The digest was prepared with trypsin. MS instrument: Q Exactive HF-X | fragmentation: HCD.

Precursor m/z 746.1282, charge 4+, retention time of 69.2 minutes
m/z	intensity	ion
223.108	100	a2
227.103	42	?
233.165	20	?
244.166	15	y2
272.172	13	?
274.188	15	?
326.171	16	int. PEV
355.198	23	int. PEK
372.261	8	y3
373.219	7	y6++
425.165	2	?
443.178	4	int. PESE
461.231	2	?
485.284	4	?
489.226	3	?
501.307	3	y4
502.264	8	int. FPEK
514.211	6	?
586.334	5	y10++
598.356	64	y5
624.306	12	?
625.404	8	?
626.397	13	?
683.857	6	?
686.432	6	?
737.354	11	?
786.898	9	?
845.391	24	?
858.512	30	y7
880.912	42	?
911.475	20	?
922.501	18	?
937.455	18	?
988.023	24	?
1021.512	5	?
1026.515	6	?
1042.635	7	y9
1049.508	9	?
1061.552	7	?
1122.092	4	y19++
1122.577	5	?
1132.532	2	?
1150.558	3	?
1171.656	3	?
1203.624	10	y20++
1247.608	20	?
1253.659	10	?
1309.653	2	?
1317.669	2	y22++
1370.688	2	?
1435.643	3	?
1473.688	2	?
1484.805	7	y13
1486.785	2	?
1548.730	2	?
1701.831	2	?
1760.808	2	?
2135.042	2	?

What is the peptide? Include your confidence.
SYPEVYQERFPTPESEALLFPEKPK, probability 99%

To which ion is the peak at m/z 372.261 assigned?
The ion y3 gives the peak at m/z 372.261; it corresponds to the last 3 residues (KPK), charge 1+.

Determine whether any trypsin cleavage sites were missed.
The enzyme failed to cut after R9, giving a count of 1.